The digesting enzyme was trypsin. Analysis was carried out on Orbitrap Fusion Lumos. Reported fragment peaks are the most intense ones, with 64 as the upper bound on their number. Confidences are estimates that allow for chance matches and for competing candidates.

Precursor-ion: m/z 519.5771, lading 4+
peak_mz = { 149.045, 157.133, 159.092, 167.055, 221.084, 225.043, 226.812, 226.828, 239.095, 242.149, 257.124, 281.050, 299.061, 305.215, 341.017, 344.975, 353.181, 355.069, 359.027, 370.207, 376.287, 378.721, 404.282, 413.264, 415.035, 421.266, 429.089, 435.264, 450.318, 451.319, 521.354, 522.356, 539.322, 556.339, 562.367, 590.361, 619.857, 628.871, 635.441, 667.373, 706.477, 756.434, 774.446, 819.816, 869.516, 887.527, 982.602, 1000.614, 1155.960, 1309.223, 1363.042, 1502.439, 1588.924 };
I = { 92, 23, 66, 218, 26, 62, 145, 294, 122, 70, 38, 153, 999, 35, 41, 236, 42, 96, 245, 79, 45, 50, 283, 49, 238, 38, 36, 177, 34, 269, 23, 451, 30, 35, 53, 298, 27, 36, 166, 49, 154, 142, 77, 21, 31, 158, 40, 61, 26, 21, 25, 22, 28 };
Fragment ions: 451.319 y1, 522.356 y2, 635.441 y3, 706.477 y4, 404.282 b1, 590.361 b2, 774.446 b4, 887.527 b5, 1000.614 b6, 756.434 b4-H2O, 869.516 b5-H2O, 982.602 b6-H2O, 376.287 a1, 562.367 a2, 370.207 internal-LQQ, 539.322 internal-PSILQ, 667.373 internal-PSILQQ, 159.092 imm W, 305.215 cleaved tag
Shortlist:
1. [TMTpro]-VWPSILQQIAIAK[TMTpro] (99%)
Intensity explained: 40%
Backbone bonds with an ion: 9 of 12
Precursor neutral mass: 2074.279 Da
Stretches of unproven order: P3-S4, Q7-I9